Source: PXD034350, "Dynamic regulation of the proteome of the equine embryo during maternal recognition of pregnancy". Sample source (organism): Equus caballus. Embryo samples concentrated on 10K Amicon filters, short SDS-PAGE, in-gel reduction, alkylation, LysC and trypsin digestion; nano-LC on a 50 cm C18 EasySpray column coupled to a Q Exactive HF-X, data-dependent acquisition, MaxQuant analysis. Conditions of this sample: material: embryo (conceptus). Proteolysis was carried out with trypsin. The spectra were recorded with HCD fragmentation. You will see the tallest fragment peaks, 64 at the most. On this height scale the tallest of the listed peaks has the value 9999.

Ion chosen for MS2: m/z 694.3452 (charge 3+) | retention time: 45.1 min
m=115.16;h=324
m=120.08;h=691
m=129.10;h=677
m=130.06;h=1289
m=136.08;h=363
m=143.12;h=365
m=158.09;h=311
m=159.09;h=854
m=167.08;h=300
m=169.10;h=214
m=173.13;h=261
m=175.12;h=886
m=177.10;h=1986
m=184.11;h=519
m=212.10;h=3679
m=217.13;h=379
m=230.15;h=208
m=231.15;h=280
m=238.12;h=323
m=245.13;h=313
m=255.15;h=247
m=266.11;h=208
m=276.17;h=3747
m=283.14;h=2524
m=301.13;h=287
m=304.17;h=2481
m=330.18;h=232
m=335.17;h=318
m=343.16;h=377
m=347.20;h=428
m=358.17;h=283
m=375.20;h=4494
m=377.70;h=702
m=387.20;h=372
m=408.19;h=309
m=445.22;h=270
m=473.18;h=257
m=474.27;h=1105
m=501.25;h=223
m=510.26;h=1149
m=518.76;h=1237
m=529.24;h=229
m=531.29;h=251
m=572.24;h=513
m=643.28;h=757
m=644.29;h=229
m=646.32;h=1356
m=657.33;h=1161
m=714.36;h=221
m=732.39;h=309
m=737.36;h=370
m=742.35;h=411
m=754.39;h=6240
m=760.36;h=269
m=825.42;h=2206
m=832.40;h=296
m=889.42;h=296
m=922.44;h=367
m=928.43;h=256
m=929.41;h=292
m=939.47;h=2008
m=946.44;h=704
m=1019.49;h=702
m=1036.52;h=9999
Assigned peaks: 120.08 Imm-F | 136.08 Imm-Y | 158.09 y1-NH3 | 159.09 Imm-W | 169.10 int(AP) | 175.12 y1 | 177.10 a1 | 184.11 int(PN-CO) | 212.10 int(PN) | 217.13 int(PF-CO) | 245.13 int(PF) | 276.17 a2 | 283.14 int(PNA) | 301.13 int(WGG) | 304.17 b2 | 330.18 y3-NH3 | 343.16 int(AVGD) | 347.20 y3 | 375.20 b3 | 377.70 y6(2+) | 408.19 int(PFY) | 474.27 b4 | 518.76 y9(2+) | 531.29 b5 | 646.32 b6 | 657.33 y5 | 737.36 y6-NH3 | 754.39 y6 | 825.42 y7 | 832.40 b7 | 889.42 b8 | 922.44 y8-NH3 | 928.43 b9-H2O | 939.47 y8 | 946.44 b9 | 1019.49 y9-NH3 | 1036.52 y9
Interpretation: (cam)-FVAVGDWGGVPNAPFYTAR [likely, 70%]
Measured neutral mass: 2080.014 Da